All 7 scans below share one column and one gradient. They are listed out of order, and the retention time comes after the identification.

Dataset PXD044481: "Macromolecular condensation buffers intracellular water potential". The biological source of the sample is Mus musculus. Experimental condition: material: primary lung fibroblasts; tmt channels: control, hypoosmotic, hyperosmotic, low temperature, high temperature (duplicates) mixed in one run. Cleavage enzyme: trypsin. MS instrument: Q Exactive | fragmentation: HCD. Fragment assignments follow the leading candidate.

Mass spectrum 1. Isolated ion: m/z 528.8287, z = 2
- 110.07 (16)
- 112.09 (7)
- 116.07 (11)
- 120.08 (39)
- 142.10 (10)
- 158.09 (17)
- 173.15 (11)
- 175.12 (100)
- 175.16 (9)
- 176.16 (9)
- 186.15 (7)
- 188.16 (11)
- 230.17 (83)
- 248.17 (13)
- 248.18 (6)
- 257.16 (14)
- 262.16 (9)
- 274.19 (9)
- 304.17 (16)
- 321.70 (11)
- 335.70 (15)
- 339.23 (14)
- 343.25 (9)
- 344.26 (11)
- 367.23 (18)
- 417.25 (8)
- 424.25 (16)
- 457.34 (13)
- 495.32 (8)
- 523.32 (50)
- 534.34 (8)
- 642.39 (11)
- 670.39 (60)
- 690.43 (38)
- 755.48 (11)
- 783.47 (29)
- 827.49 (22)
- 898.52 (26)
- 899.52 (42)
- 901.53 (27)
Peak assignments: y1 (175.12), intact tag (230.17), b4 (670.39), b3 (523.32), immonium F (120.08), y6 (690.43), b5 (783.47), b1 (367.23), y1-NH3 (158.09), internal GVF (304.17), b2 (424.25), immonium H (110.07), b4++ (335.70), y2-NH3 (257.16), a1 (339.23), a5 (755.48), a4 (642.39), y2 (274.19), a3 (495.32), y4 (534.34), internal GVFL (417.25), immonium R-NH3 (112.09)
Peptide matches: {"(+229.16)-HGVFLVR": "99%"}
RT (min): 73.5

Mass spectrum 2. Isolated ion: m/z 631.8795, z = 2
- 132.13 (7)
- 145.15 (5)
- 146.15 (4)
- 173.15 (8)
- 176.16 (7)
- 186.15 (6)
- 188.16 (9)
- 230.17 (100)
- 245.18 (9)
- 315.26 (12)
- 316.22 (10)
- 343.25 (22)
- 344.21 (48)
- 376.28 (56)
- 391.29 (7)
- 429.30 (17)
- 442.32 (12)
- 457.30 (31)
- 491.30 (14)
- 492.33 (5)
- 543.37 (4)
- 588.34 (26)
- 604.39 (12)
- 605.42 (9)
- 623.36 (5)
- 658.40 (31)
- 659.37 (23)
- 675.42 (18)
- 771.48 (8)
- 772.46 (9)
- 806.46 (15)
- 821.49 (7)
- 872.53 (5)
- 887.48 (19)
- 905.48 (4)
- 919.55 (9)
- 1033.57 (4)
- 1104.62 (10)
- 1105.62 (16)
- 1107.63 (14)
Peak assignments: intact tag (230.17), y1 (376.28), b1 (344.21), b2 (457.30), y4-NH3 (658.40), b3 (588.34), b4 (659.37), b6 (887.48), y4 (675.42), a2 (429.30), y5 (806.46), y2 (491.30), y3 (604.39), a1 (316.22), y6 (919.55), b5 (772.46), precursor-NH3++ (623.36)
Peptide matches: {"(+229.16)-NLMALDK(+229.16)": "99%"}
RT (min): 97.1

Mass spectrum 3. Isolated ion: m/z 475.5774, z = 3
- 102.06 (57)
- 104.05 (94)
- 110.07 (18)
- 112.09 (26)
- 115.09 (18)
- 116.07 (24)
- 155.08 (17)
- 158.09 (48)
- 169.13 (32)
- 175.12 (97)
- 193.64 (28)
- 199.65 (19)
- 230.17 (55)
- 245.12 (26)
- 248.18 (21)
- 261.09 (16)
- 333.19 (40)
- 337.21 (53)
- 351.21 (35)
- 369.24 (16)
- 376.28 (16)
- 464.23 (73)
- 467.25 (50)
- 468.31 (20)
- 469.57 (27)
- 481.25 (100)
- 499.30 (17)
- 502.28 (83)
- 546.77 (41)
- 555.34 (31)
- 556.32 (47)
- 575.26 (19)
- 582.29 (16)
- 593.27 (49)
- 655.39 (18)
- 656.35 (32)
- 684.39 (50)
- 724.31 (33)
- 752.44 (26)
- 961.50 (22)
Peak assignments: b6++ (481.25), y1 (175.12), immonium M (104.05), y4 (464.23), immonium E (102.06), intact tag (230.17), b4-NH3 (684.39), y5 (593.27), y1-NH3 (158.09), b7++ (546.77), y3 (333.19), b4++ (351.21), y6 (724.31), b3-NH3 (555.34), b1++ (193.64), precursor-H2O+++ (469.57), y2-NH3 (245.12), immonium R-NH3 (112.09), b6 (961.50), b2-NH3 (468.31), y5-H2O (575.26), b8++ (582.29), internal EM (261.09)
Peptide matches: {"(+229.16)-RVSEMEMASR": "99%"}
RT (min): 56.5

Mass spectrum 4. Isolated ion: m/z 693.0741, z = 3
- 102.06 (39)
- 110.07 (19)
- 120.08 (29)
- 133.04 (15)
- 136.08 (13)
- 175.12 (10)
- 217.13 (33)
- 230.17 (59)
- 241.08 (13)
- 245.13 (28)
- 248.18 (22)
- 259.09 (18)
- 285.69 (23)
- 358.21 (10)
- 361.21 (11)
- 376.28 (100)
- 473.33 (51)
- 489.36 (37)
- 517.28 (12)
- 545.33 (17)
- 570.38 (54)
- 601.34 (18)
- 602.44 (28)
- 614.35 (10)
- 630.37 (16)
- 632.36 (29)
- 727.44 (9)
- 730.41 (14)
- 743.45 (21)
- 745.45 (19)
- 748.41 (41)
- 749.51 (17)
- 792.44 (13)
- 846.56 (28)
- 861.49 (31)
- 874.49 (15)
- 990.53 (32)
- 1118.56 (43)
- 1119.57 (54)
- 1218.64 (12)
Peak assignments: y1 (376.28), intact tag (230.17), b8 (1118.56), immonium E (102.06), y2 (489.36), b4 (632.36), immonium F (120.08), y5 (846.56), y3 (602.44), b5 (745.45), b3 (545.33), y4 (749.51), b6 (874.49), b1 (361.21), b4-H2O (614.35), internal LPF (358.21), b5-H2O (727.44)
Peptide matches: {"(+229.16)-MIASIEEDLPFLLK(+229.16)": "99%"}
Likely co-fragmented peptide: (+229.16)-ATDLLLDDSLVSLFGNR [z=3] - y1 (175.12), b3 (517.28), b4 (630.37), b5 (743.45), y7 (792.44)
RT (min): 150.3

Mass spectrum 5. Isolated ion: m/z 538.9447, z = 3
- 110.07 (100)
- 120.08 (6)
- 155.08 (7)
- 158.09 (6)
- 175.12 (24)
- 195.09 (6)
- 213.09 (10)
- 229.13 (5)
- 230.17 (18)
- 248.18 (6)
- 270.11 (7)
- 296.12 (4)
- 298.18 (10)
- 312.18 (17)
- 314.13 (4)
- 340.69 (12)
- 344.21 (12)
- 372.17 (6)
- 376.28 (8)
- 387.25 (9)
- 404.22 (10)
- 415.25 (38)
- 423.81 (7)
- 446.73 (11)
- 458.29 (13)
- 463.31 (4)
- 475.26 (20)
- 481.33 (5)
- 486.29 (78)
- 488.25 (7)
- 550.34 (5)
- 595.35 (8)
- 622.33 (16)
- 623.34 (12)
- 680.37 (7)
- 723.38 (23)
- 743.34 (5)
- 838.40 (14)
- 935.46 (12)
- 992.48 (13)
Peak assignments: immonium H (110.07), b3 (486.29), b2 (415.25), y1 (175.12), y7 (723.38), y5 (475.26), intact tag (230.17), b4++ (312.18), y6 (622.33), y8 (838.40), y10 (992.48), a3 (458.29), y9 (935.46), b1 (344.21), b5++ (340.69), b4 (623.34), b7++ (446.73), internal PD (213.09), y4 (404.22), a2 (387.25), a4 (595.35), internal GPD (270.11), b5 (680.37), b8-H2O++ (488.25), internal GP (155.08), y1-NH3 (158.09), immonium F (120.08), internal HG (195.09), y2-NH3 (229.13), internal PDT (314.13), internal PDT-H2O (296.12)
Peptide matches: {"(+229.16)-NAAHGPDTFASAAR": "99%"}
RT (min): 52.3

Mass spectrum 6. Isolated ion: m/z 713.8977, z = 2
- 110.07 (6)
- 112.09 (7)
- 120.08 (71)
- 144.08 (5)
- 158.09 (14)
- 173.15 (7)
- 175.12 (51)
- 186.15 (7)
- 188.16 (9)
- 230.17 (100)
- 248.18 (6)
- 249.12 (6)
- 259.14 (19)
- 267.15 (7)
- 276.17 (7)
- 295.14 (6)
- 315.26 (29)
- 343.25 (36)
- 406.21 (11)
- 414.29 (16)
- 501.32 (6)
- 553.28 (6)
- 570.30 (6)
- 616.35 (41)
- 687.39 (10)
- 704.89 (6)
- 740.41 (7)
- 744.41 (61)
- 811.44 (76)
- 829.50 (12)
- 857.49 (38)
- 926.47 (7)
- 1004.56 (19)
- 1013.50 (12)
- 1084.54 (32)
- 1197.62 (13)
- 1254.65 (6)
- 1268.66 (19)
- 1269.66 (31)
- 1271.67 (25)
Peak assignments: intact tag (230.17), y7 (811.44), immonium F (120.08), b6 (744.41), y1 (175.12), b4 (616.35), b7 (857.49), b1 (343.25), y10 (1084.54), a1 (315.26), y2-NH3 (259.14), b8 (1004.56), b2 (414.29), y1-NH3 (158.09), y9 (1013.50), a7 (829.50), y3-NH3 (406.21), b5 (687.39), internal FF-CO (267.15), y2 (276.17), y6 (740.41), immonium R-NH3 (112.09), y8 (926.47), internal FT (249.12), internal FF (295.14), y4-NH3 (553.28), b3 (501.32), precursor-H2O++ (704.89), y4 (570.30)
Peptide matches: {"(+229.16)-LASDAGIFFTR": "99%"}
RT (min): 133.3

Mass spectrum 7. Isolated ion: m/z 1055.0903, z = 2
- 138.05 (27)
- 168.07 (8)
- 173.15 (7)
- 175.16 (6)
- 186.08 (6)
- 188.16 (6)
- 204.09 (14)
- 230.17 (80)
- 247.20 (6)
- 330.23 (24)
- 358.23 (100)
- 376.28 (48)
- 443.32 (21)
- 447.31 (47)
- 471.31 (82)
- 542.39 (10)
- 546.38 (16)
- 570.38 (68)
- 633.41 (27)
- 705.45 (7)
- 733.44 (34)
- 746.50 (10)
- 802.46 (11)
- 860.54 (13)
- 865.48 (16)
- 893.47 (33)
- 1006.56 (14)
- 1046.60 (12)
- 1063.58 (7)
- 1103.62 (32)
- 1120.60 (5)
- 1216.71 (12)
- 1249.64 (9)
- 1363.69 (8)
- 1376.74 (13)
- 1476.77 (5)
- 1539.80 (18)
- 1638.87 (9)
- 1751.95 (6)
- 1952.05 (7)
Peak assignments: b1 (358.23), b2 (471.31), intact tag (230.17), b3 (570.38), y1 (376.28), y2 (447.31), b4 (733.44), b5 (893.47), y9 (1103.62), y4 (633.41), a1 (330.23), a2 (443.32), y12 (1539.80), a5 (865.48), y3 (546.38), b6 (1006.56), y11 (1376.74), y6 (860.54), y8 (1046.60), y10 (1216.71), a3 (542.39), y5 (746.50), y13 (1638.87), b9 (1249.64), b10 (1363.69), b7 (1063.58), a4 (705.45), y14 (1751.95), b8 (1120.60), b11 (1476.77)
Peptide matches: {"(+229.16)-QIVYC(+57.02)IGGENLSVAK(+229.16)": "99%"}
RT (min): 123.4